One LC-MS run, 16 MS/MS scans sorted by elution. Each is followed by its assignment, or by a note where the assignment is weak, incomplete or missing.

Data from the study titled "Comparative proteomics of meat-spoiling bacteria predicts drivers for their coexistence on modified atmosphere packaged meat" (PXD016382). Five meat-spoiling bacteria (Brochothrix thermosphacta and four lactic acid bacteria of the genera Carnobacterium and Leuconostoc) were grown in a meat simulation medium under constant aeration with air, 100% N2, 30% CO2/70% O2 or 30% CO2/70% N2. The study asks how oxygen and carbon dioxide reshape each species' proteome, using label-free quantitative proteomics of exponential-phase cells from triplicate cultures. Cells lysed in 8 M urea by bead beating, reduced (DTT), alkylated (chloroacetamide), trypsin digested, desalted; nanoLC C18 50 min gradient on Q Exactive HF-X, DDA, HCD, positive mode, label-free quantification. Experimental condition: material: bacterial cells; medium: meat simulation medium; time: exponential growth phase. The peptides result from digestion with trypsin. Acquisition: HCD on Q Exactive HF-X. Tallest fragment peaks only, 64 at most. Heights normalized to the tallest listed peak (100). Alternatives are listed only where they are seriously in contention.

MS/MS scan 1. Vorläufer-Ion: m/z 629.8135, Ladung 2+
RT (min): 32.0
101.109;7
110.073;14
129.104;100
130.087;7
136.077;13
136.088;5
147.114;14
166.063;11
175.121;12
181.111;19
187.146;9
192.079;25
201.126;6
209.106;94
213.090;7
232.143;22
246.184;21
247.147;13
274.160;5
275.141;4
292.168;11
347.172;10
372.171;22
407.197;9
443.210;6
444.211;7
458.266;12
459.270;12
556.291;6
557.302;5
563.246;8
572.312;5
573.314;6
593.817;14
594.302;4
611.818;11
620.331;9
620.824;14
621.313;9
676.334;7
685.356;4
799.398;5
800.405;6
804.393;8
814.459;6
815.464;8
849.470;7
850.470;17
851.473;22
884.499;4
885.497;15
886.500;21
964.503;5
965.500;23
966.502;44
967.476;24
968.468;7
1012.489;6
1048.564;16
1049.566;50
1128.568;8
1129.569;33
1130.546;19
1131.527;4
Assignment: KYYQLTDN[+0.9840]GR, probability 0.90
Modified residues: deamidation on N8 | Bonds covered: 7 of 9 | Observed mass: 1257.612 Da
Annotated peaks: 232.143 y2, 136.077 immonium Y, 175.121 y1, 292.168 b2, 347.172 y3, 563.246 y5, 804.393 y7, 676.334 y6, 101.109 a1, 274.160 b2-H2O, 275.141 b2-NH3

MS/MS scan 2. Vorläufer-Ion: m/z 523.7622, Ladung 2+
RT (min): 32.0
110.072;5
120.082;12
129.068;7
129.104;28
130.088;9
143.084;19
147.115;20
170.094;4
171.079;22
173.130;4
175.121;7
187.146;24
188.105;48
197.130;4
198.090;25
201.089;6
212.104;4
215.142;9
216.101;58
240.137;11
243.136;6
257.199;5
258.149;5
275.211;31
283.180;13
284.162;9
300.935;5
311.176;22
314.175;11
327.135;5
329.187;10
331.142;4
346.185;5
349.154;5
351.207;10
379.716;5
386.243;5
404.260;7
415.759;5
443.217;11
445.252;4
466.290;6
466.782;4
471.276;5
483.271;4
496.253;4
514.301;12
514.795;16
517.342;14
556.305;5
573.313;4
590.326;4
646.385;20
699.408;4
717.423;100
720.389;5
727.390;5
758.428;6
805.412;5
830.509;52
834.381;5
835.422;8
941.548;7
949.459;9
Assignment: PNDFQVGNR, probability 0.90
Modified residues: none | Bonds covered: 7 of 8 | Observed mass: 1045.510 Da | Peptide ends: one end was not made by the enzyme
Annotated peaks: 120.082 immonium F, 949.459 y8, 835.422 y7, 175.121 y1, 327.135 b3, 720.389 y6, 346.185 y3, 445.252 y4, 573.313 y5, 212.104 b2

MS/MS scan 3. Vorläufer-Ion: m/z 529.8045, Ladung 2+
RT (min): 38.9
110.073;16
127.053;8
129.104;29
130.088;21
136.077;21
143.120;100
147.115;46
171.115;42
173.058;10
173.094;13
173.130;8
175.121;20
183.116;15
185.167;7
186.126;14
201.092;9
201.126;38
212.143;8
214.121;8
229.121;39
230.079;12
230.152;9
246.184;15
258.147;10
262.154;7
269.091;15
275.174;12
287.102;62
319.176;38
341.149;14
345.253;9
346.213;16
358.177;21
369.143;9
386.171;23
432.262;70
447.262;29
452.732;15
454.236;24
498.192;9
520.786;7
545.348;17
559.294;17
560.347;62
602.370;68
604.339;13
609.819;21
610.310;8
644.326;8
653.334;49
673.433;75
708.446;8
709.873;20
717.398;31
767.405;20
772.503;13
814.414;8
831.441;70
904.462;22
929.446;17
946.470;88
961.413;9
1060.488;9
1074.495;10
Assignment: N[+0.9840]GNVILTAQK, probability 0.98
Modified residues: deamidation on N1 | Bonds covered: 8 of 9 | Observed mass: 1057.594 Da
Annotated peaks: 673.433 y6, 287.102 b3, 560.347 y5, 147.115 y1, 447.262 y4, 129.104 y1-H2O, 386.171 b4, 358.177 a4, 130.088 y1-NH3, 767.405 b8-NH3, 346.213 y3, 269.091 b3-H2O, 772.503 y7, 275.174 y2, 258.147 y2-NH3, 173.058 b2, 369.143 b4-NH3

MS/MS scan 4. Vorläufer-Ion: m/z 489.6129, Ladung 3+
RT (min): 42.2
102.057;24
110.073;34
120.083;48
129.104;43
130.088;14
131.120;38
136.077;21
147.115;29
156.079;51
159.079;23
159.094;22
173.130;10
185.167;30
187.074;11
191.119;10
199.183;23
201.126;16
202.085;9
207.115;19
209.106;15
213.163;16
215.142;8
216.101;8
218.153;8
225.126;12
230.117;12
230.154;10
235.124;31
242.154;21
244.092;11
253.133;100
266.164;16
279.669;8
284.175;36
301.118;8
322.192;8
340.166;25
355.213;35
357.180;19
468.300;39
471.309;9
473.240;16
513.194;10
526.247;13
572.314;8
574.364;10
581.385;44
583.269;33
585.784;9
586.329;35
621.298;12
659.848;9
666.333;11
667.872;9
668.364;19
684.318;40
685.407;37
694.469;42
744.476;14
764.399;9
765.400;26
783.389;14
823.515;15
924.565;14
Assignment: LQDANTELLLAHK picked at isotope +1, probability 0.99
Modified residues: none | Bonds covered: 10 of 12 | Observed mass: 1465.817 Da (M+1 peak)
Annotated peaks: 581.385 y5, 129.104 y1-H2O, 694.469 y6, 468.300 y4, 284.175 y2, 355.213 y3, 110.073 immonium H, 147.115 y1, 102.057 immonium E, 242.154 b2, 357.180 b3, 668.364 y12-NH3^2, 266.164 y2-H2O, 823.515 y7, 130.088 y1-NH3, 924.565 y8, 225.126 b2-NH3, 667.872 y12-H2O^2, 301.118 int. DAN, 322.192 int. LAH

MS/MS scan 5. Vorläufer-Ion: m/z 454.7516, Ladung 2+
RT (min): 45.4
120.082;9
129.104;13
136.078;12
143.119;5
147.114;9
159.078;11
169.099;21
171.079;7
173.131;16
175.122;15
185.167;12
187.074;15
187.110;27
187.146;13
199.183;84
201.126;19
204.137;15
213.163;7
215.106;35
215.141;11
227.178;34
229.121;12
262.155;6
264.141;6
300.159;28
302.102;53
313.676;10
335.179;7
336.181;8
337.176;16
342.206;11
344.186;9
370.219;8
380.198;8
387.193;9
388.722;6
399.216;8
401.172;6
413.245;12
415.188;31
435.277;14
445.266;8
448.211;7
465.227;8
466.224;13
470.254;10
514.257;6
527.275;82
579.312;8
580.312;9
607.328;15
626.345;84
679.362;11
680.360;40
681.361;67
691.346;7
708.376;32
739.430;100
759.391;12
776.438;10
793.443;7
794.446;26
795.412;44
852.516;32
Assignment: ISTGDIFR, probability 0.80
Observed mass: 907.489 Da
Annotated peaks: 795.412 y7, 708.376 y6, 201.126 b2, 173.131 a2, 607.328 y5, 175.122 y1, 435.277 y3, 120.082 immonium F, 691.346 y6-NH3

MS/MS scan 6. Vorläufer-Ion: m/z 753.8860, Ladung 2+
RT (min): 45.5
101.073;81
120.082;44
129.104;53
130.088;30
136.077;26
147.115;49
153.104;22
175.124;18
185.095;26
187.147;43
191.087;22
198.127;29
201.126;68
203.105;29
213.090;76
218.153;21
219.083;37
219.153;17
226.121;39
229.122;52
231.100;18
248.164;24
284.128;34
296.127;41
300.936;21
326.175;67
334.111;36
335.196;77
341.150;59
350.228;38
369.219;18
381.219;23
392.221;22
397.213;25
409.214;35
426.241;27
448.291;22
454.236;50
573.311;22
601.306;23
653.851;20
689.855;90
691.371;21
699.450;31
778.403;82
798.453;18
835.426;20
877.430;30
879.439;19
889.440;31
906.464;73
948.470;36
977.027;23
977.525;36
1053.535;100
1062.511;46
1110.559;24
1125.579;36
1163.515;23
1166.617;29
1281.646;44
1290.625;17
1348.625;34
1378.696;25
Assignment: [+57.0215]-APDLFQSNEISTK, probability 0.85
Modified residues: carbamidomethylation on the N-terminus | Bonds covered: 10 of 12 | Observed mass: 1505.757 Da
Annotated peaks: 1053.535 y9, 689.855 y12^2, 778.403 y7, 101.073 a1, 335.196 y3, 213.090 int. PD, 906.464 y8, 201.126 int. IS, 326.175 int. PDL, 341.150 b3, 129.104 y1-H2O, 229.122 int. DL, 454.236 b4, 147.115 y1, 1281.646 y11, 120.082 immonium F, 226.121 b2, 889.440 y8-NH3, 130.088 y1-NH3, 198.127 a2, 1166.617 y10, 426.241 a4, 185.095 int. PD-CO, 1378.696 y12, 248.164 y2, 601.306 b5, 573.311 a5, 691.371 y6

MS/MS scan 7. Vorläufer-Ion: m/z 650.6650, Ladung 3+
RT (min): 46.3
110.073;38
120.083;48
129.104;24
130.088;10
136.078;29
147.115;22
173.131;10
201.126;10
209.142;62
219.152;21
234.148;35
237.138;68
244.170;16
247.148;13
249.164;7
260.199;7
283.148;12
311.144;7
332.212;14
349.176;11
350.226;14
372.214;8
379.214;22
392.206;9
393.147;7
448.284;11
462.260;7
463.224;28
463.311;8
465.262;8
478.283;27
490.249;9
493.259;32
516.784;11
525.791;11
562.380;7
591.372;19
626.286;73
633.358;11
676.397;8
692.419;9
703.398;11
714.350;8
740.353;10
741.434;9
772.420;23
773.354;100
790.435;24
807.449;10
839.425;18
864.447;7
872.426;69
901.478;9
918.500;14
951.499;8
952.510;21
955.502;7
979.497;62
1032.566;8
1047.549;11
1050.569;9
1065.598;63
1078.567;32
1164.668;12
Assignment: LQHVLTDN[+0.9840]GVVFYNDSK, probability 0.95
Modified residues: deamidation on N8 | Bonds covered: 13 of 16 | Observed mass: 1948.973 Da
Annotated peaks: 773.354 y6, 626.286 y5, 872.426 y7, 237.138 int. HV, 209.142 int. HV-CO, 979.497 b9, 120.083 immonium F, 110.073 immonium H, 234.148 y2, 1078.567 b10, 136.078 immonium Y, 463.224 y4, 478.283 b4, 129.104 y1-H2O, 147.115 y1, 379.214 b3, 219.152 int. VF-CO, 591.372 b5, 350.226 int. HVL, 247.148 int. VF, 283.148 int. FY-CO, 349.176 y3, 130.088 y1-NH3, 807.449 b7, 490.249 b9^2, 692.419 b6, 1050.569 a10, 951.499 a9, 311.144 int. FY, 393.147 int. YND

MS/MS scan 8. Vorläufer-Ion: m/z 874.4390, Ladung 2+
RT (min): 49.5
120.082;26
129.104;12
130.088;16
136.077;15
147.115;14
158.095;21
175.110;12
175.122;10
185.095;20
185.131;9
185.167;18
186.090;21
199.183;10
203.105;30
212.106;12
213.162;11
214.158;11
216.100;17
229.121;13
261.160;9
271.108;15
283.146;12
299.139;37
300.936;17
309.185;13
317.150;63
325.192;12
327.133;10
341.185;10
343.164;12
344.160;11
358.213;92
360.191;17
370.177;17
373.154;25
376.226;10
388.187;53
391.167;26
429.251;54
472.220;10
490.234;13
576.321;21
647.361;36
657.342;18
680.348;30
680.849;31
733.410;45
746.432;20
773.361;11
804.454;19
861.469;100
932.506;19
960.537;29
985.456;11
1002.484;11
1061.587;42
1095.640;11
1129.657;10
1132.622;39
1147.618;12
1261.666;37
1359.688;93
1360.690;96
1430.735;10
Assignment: TTNAPDNTWVAFAPNK picked at isotope +1, probability 0.99
Modified residues: none | Bonds covered: 11 of 15 | Observed mass: 1746.863 Da (M+1 peak)
Annotated peaks: 1360.690 y12 isotope, 1359.688 y12, 358.213 y3, 317.150 b3, 429.251 y4, 388.187 b4, 299.139 b3-H2O, 647.361 y6, 680.849 y12^2 isotope, 203.105 b2, 680.348 y12^2, 120.082 immonium F, 576.321 y5, 186.090 int. NA, 158.095 int. NA-CO, 185.095 b2-H2O, 746.432 y7, 932.506 y8, 360.191 a4, 370.177 b4-H2O, 216.100 int. TN, 130.088 y1-NH3, 147.115 y1, 129.104 y1-H2O, 175.110 a2, 283.146 int. NAP, 212.106 int. PN, 341.185 y3-NH3, 1430.735 y13, 327.133 int. PDN, 261.160 y2

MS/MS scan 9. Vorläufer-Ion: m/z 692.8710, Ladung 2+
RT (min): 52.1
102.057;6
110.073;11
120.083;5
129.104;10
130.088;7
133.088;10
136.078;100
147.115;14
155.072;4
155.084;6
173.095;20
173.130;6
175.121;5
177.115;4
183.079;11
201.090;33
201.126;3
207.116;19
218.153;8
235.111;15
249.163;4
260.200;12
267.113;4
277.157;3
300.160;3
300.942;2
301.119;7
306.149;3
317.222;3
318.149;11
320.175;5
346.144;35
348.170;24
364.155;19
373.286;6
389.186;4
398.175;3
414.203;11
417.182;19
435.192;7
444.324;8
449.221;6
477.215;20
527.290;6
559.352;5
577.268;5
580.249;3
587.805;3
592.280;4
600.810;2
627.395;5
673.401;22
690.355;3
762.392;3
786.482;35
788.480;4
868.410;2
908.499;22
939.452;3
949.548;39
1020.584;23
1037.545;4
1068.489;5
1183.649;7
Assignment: EAYAYLNDAILK picked at isotope +1, probability 0.99
Modified residues: none | Bonds covered: 10 of 11 | Observed mass: 1383.727 Da (M+1 peak)
Annotated peaks: 136.078 immonium Y, 949.548 y8, 346.144 b3-H2O, 786.482 y7, 201.090 b2, 1020.584 y9, 673.401 y6, 173.095 a2, 364.155 b3, 417.182 b4-H2O, 207.116 int. AY-CO, 235.111 int. AY, 147.115 y1, 260.200 y2, 414.203 int. LNDA, 183.079 b2-H2O, 129.104 y1-H2O, 444.324 y4, 130.088 y1-NH3, 1183.649 y10, 435.192 b4, 301.119 int. NDA, 373.286 y3, 102.057 a1, 559.352 y5, 249.163 int. YL-CO, 398.175 int. YAY, 580.249 b5-H2O, 277.157 int. YL, 300.160 int. DAI, 306.149 int. AYA

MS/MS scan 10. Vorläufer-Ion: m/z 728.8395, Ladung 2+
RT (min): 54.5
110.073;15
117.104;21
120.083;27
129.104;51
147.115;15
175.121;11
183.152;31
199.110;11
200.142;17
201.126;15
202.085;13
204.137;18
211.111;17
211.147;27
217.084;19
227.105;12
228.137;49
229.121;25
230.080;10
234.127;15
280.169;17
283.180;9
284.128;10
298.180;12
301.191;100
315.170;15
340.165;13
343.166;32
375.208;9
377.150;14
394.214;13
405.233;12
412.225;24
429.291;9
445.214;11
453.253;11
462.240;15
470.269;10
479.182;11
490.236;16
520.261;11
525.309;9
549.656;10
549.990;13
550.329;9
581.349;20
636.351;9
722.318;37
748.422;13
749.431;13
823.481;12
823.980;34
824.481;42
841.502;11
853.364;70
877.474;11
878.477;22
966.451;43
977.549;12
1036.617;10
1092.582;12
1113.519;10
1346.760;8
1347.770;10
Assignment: IDNFLMSDDVMR picked at isotope +1, probability 0.90
Modified residues: none | Bonds covered: 8 of 11 | Observed mass: 1455.664 Da (M+1 peak)
Annotated peaks: 853.364 y7, 966.451 y8, 722.318 y6, 343.166 b3, 120.083 immonium F, 229.121 b2, 211.111 b2-H2O, 490.236 b4, 201.126 a2, 462.240 a4, 315.170 a3, 377.150 int. DNF, 405.233 y3, 175.121 y1, 520.261 y4, 1113.519 y9, 375.208 int. NFL

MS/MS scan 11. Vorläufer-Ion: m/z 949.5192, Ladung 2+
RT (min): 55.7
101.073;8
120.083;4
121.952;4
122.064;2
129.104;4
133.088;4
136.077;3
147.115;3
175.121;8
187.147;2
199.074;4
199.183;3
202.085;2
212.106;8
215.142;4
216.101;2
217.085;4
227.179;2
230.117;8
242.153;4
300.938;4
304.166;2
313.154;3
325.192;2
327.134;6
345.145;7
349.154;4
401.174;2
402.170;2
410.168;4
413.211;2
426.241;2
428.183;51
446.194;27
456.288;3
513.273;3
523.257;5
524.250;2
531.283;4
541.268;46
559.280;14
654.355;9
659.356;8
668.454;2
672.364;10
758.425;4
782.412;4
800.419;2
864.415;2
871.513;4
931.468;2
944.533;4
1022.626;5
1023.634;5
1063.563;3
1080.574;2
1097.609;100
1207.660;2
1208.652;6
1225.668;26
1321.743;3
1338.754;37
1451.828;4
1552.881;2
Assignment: DTQTILQPELVNQLER picked at isotope +1, probability 0.99
Modified residues: none | Bonds covered: 11 of 15 | Observed mass: 1897.024 Da (M+1 peak)
Annotated peaks: 1097.609 y9, 428.183 b4-H2O, 541.268 b5-H2O, 1338.754 y11, 446.194 b4, 1225.668 y10, 559.280 b5, 672.364 b6, 654.355 b6-H2O, 212.106 int. TQ-H2O, 101.073 immonium Q, 659.356 y5, 230.117 int. TQ, 175.121 y1, 345.145 b3, 1208.652 y10-NH3, 327.134 b3-H2O, 531.283 a5, 215.142 int. TI, 871.513 y7, 782.412 b7-H2O, 199.074 b2-H2O, 217.085 b2, 1451.828 y12, 758.425 y6, 242.153 int. LQ, 199.183 int. IL-CO, 456.288 int. QTIL, 800.419 b7, 1207.660 y10-H2O, 1552.881 y13, 187.147 int. TI-CO, 1080.574 y9-NH3, 227.179 int. IL, 304.166 y2

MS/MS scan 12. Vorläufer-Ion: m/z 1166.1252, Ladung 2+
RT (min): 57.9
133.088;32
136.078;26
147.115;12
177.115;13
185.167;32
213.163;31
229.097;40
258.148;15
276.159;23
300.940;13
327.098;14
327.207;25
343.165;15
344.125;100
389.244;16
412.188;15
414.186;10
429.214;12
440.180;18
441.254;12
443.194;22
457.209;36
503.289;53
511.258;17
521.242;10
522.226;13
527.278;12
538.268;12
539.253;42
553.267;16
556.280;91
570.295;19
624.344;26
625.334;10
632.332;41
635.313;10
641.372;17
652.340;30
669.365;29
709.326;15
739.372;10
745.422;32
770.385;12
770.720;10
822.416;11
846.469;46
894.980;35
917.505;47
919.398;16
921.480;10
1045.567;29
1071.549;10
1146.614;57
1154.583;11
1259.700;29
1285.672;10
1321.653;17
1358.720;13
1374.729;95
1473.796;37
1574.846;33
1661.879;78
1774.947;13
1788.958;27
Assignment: LVNNDISTVDLTQATLENIEK picked at isotope +1, probability 0.99
Modified residues: none | Bonds covered: 19 of 20 | Observed mass: 2330.236 Da (M+1 peak)
Annotated peaks: 344.125 int. NND, 1374.729 y12, 556.280 b5, 1661.879 y15, 1146.614 y10, 503.289 y4, 917.505 y8, 846.469 y7, 539.253 b5-NH3, 632.332 y5, 229.097 int. NN, 1473.796 y13, 457.209 int. NNDI, 1574.846 y14, 185.167 a2, 745.422 y6, 213.163 b2, 652.340 b6-NH3, 1045.567 y9, 1259.700 y11, 669.365 b6, 327.207 b3, 276.159 y2, 443.194 int. VNND, 641.372 a6, 389.244 y3, 343.165 int. NDI, 258.148 y2-H2O, 441.254 b4, 538.268 b5-H2O, 147.115 y1, 739.372 b7-NH3, 1285.672 b12, 1071.549 b10

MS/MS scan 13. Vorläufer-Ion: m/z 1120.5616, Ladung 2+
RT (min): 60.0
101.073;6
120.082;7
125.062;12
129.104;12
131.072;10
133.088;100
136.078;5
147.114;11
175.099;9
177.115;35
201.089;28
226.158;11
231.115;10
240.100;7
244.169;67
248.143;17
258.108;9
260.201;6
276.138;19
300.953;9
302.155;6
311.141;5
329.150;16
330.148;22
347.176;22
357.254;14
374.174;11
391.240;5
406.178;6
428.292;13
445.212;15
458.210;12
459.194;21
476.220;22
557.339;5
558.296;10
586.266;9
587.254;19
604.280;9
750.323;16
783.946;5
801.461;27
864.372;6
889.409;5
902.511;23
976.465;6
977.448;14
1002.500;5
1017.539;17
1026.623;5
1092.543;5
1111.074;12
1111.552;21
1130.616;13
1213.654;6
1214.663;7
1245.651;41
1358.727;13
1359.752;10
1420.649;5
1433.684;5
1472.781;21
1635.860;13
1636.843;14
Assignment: QFAEQYNIDLDTPFEALPK picked at isotope +1, probability 0.99
Modified residues: none | Bonds covered: 16 of 18 | Observed mass: 2239.109 Da (M+1 peak)
Annotated peaks: 244.169 y2, 1245.651 y11, 201.089 int. AE, 801.461 y7, 902.511 y8, 330.148 b3-NH3, 347.176 b3, 476.220 b4, 459.194 b4-NH3, 1111.552 prec-NH3^2, 1472.781 y13, 276.138 b2, 587.254 b5-NH3, 1017.539 y9, 248.143 a2, 750.323 b6-NH3, 329.150 int. AEQ, 445.212 int. PFEA, 977.448 b8-NH3, 357.254 y3, 428.292 y4, 1130.616 y10, 1358.727 y12, 1635.860 y14, 458.210 b4-H2O, 129.104 y1-H2O, 374.174 int. PFE, 226.158 y2-H2O, 147.114 y1, 558.296 int. PFEAL, 586.266 b5-H2O, 604.280 b5, 120.082 immonium F, 101.073 a1, 976.465 b8-H2O, 406.178 int. QYN, 1420.649 b12-H2O, 557.339 y5, 311.141 int. AEQ-H2O, 136.078 immonium Y

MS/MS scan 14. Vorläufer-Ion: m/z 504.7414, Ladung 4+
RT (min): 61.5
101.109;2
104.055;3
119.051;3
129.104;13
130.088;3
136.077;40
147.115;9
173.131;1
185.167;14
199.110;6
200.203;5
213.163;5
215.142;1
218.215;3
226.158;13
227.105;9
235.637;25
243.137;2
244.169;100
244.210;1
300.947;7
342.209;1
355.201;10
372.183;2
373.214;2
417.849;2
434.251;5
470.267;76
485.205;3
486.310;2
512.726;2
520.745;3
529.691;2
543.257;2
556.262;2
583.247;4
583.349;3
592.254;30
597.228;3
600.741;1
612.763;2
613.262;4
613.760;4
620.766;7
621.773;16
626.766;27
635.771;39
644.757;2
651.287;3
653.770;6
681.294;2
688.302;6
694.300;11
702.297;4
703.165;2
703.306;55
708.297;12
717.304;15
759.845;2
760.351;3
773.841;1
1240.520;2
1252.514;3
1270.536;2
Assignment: VIEELMDTVDSYIPEPK plus a calcium ion in place of two protons (+37.947 Da), site not determined, probability 0.90
Observed mass: 2014.936 Da
Annotated peaks: 244.169 y2, 470.267 y4, 136.077 immonium Y, 235.637 y4^2, 185.167 a2, 129.104 y1-H2O, 226.158 y2-H2O, 708.297 y12-NH3^2, 355.201 y3-H2O, 147.115 y1, 227.105 int. PE, 199.110 int. PE-CO, 213.163 b2, 130.088 y1-NH3, 651.287 y11^2, 1252.514 b11-H2O, 104.055 immonium M, 583.349 y5, 373.214 y3, 101.109 immonium K, 243.137 int. IE, 372.183 int. IEE, 1270.536 b11, 342.209 b3, 215.142 int. IE-CO

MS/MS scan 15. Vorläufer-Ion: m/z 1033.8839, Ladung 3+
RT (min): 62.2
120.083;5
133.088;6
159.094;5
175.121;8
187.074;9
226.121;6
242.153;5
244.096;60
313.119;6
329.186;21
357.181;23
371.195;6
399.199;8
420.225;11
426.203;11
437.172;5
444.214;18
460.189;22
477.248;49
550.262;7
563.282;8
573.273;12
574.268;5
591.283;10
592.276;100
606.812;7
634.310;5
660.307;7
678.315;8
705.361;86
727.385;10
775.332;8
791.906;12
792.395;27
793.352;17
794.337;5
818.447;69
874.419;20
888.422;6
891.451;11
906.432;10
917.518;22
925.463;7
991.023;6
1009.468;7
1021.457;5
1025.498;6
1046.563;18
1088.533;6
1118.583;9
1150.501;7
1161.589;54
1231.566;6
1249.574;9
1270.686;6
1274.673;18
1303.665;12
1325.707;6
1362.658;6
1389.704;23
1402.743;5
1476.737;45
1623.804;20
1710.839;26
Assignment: RDLDQVM[+15.9949]PQLIQELVNANLVSAADAETK picked at isotope +2, probability 0.90
Modified residues: oxidation on M7 | Bonds covered: 14 of 27 | Observed mass: 3098.630 Da (M+2 peak)
Annotated peaks: 705.361 y7, 792.395 y8, 874.419 b7, 791.906 b13^2, 1303.665 y13, 891.451 y9, 727.385 b6, 1118.583 y11, 563.282 y5, 550.262 b9^2, 606.812 b10^2, 1325.707 b11, 634.310 y6, 1402.743 y14

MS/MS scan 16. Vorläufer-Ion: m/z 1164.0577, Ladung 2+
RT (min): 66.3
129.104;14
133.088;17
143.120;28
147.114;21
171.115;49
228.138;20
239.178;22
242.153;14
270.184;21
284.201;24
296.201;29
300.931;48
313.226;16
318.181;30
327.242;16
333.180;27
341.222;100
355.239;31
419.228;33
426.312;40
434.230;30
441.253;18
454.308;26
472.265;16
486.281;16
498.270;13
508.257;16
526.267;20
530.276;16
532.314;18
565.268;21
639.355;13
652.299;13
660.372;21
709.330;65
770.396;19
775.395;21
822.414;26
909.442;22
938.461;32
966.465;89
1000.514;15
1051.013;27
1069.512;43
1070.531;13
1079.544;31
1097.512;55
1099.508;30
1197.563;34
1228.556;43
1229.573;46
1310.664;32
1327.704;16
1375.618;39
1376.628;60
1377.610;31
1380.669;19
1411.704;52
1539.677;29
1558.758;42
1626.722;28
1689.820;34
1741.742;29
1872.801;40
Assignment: VALGIMDSYFMMGSLGSMTGEK picked at isotope +2, probability 0.99
Modified residues: none | Bonds covered: 16 of 21 | Observed mass: 2326.101 Da (M+2 peak)
Annotated peaks: 341.222 b4, 966.465 y10, 709.330 y7, 1376.628 y13 isotope, 1097.512 y11, 171.115 b2, 1228.556 y12, 426.312 a5, 1375.618 y13, 1079.544 b10-H2O, 355.239 int. ALGI, 434.230 y4, 143.120 a2, 333.180 y3, 454.308 b5, 822.414 y8, 284.201 b3, 909.442 y9, 565.268 y5, 147.114 y1, 313.226 a4, 242.153 int. ALG, 129.104 y1-H2O, 652.299 y6